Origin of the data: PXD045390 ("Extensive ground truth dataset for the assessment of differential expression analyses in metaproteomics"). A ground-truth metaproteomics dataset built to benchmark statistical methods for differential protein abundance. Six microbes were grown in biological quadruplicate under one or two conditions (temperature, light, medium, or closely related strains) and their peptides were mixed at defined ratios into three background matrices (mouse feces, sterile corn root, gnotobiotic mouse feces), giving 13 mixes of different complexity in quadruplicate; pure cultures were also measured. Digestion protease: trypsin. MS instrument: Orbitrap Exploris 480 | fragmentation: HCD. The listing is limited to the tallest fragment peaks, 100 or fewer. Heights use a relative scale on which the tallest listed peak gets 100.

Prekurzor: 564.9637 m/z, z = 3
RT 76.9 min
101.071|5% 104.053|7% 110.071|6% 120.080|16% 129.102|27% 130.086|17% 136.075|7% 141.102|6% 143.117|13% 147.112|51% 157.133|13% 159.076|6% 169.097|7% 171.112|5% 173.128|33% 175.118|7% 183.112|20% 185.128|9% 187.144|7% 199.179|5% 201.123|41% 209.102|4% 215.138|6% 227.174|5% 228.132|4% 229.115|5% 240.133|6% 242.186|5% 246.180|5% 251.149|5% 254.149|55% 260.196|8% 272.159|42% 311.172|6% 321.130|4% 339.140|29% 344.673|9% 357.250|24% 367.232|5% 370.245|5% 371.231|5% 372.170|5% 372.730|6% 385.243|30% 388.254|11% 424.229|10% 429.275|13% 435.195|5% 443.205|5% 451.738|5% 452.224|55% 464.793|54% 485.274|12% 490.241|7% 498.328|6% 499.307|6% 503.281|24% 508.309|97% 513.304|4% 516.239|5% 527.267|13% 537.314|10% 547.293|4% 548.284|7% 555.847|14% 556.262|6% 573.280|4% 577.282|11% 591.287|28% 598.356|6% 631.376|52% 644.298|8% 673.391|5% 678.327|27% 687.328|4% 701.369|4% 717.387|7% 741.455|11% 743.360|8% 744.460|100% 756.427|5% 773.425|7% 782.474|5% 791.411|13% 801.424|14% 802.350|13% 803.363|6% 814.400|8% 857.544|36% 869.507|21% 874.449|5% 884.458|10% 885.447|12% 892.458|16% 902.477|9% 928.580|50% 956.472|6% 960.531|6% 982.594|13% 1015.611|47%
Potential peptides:
* FRADTPLTLTSDEVK: near certain
Elemental formula: C74H121N19O26
Theoretical neutral mass: 1691.8730 Da
Explained intensity: 21%
Bonds covered: 9 of 14
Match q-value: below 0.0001
Neutral mass: 1691.869 Da
Residues the ladder does not order: F1-D4, S11-E13
Matched peaks:
m/z 120.08: immonium F
m/z 129.10: y_1-H2O
m/z 130.09: y_1-NH3
m/z 147.11: y_1
m/z 246.18: y_2
m/z 344.67: b_6 2+
m/z 451.74: b_8 2+
m/z 490.24: b_4
m/z 503.28: y_9 2+
m/z 573.28: b_5-H2O
m/z 577.28: y_5
m/z 591.29: b_5
m/z 678.33: y_6
m/z 773.43: a_7
m/z 791.41: y_7
m/z 801.42: b_7
m/z 874.45: y_8-H2O
m/z 884.46: b_8-H2O
m/z 885.45: b_8-NH3
m/z 892.46: y_8
m/z 902.48: b_8